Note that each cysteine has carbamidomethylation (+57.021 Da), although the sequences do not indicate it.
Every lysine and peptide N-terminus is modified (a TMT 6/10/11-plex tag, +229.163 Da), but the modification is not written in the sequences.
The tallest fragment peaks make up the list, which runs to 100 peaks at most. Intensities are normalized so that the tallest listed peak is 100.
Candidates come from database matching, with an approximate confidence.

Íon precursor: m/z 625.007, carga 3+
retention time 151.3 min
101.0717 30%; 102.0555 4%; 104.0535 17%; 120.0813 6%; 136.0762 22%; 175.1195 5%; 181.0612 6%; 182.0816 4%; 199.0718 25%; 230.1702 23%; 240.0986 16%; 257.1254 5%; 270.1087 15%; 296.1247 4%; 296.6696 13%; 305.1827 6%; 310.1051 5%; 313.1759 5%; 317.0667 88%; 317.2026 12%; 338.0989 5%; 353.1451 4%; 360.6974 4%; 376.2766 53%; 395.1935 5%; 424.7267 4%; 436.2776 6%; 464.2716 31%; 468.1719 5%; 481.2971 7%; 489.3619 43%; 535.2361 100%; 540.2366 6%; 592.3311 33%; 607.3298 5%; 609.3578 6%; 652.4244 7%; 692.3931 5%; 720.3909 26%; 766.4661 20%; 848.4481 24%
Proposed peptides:
1. SFQQQMQNYLK (0.99)
Molecular formula: C78[13C]8H135N19[15N]2O23S
Theoretical neutral mass: 1871.9969 Da
Matched intensity: 51%
Source protein: CD63 antigen (Cd63, P41731)
Location: 118-128
Taxon: Mus musculus
Stretches of unproven order: M6-Q7
What each peak is:
y1: 376.2766
y2: 489.3619
b3: 592.3311
b2: 464.2716
Imm-Q: 101.0717
b4: 720.3909
b5: 848.4481
tag ion: 230.1702
Imm-Y: 136.0762
y4: 766.4661
Imm-M: 104.0535
b1: 317.2026
y3: 652.4244
Imm-F: 120.0813
a2: 436.2776
a4: 692.3931
int(QQ): 257.1254

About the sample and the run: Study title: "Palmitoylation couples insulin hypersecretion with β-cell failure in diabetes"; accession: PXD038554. This one is from Mus musculus. Conditions of this sample: material: pancreatic islets; extract: acyl-RAC palmitoylated protein enrichment. Protease: trypsin. Mass spectrometer: Q Exactive HF.